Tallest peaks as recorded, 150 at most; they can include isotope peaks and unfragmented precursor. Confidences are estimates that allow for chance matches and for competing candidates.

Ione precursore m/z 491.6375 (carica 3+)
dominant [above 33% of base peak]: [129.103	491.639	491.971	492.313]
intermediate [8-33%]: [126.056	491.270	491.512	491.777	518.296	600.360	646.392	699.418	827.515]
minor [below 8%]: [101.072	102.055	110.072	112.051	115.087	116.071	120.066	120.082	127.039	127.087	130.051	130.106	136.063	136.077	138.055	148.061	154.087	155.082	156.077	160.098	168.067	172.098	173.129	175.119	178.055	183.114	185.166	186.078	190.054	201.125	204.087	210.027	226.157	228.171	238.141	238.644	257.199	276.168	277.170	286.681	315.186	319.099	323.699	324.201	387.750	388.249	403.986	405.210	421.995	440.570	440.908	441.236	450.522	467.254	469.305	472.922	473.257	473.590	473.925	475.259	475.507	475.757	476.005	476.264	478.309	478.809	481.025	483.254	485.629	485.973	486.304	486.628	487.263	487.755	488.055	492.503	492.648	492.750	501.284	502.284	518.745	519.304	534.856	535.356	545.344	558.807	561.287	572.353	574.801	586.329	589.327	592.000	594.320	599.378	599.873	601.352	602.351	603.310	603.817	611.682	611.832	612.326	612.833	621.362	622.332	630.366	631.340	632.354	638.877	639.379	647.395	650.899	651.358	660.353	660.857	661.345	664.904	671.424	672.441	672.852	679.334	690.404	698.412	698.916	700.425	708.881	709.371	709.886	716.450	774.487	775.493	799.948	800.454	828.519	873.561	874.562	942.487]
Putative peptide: SSRAVVVKKIETR, confident, 99%
Modified residues: none | Explained intensity: 50% | Bonds covered: 8 of 12 | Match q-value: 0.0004 | Source protein: Keratin, type II cytoskeletal 8 (KRT8, P05787) | Residues: 457-469 | Taxon: Homo sapiens
Identified fragments:
491.639 p+++
491.971 p+++ isotope
518.296 y(4)+
699.418 b(7)+
646.392 y(5)+
827.515 b(8)+
276.168 y(2)+
323.699 y(5)++
478.309 b(9)++
774.487 y(6)+
700.425 b(7)+ isotope
599.378 b(11)++
647.395 y(5)+ isotope
405.210 y(3)+
671.424 a(7)+
828.519 b(8)+ isotope
519.304 y(4)+ isotope
175.119 y(1)+
102.055 imm. E
501.284 b(5)+
387.750 y(6)++
478.809 b(9)++ isotope
534.856 b(10)++
324.201 y(5)++ isotope
485.629 p-H2O+++
775.493 y(6)+ isotope
315.186 y(5)-NH3++
388.249 y(6)++ isotope
535.356 b(10)++ isotope
873.561 y(7)+
502.284 b(5)+ isotope
874.562 y(7)+ isotope
277.170 y(2)+ isotope
469.305 b(9)-H2O++

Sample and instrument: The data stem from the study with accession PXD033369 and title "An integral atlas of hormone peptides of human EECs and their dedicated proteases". Sample: Homo sapiens. Experimental condition: genotype: wild type. Keep in mind that nobody digested this sample with a protease before measuring it. Source instrument: Orbitrap Exploris 480.